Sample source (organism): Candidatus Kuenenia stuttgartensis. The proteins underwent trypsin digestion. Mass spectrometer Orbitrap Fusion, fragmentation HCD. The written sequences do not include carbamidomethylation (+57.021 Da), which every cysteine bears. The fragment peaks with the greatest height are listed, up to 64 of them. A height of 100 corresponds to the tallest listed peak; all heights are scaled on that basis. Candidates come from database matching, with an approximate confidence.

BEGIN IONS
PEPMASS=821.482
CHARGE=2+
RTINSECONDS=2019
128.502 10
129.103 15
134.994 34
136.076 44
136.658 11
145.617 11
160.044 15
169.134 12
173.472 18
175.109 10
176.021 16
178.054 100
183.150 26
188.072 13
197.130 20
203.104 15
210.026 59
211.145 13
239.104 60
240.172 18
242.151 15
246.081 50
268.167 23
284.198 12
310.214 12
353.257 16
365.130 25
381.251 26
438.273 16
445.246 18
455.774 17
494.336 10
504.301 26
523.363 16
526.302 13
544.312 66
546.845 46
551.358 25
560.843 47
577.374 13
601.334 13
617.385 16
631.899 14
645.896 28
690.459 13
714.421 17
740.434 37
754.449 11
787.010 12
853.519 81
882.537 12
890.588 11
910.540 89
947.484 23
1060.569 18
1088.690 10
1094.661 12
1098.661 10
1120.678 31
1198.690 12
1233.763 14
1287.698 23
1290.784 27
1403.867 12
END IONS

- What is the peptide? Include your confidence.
  TTGGKVPVIGPILGLYG
Confidence in the match: 99%
Other candidates: n/a

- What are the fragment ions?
  immonium Y: 136.076
int(VP-CO): 169.134
a2: 175.109
int(PI-CO): 183.150
int(VP): 197.130
b2: 203.104
int(PI): 211.145
y2: 239.104
int(IGP): 268.167
int(ILG): 284.198
int(PVI): 310.214
int(IGPI): 381.251
b5: 445.246
b10 2+: 455.774
int(PILGL): 494.336
b11 2+: 504.301
b6-H2O: 526.302
b6: 544.312
b12 2+: 560.843
int(PVIGPI): 577.374
b13 2+: 617.385
b14 2+: 645.896
b8: 740.434
b9: 853.519
b10: 910.540
y11: 1098.661
b12: 1120.678
b13: 1233.763
b14: 1290.784
b15: 1403.867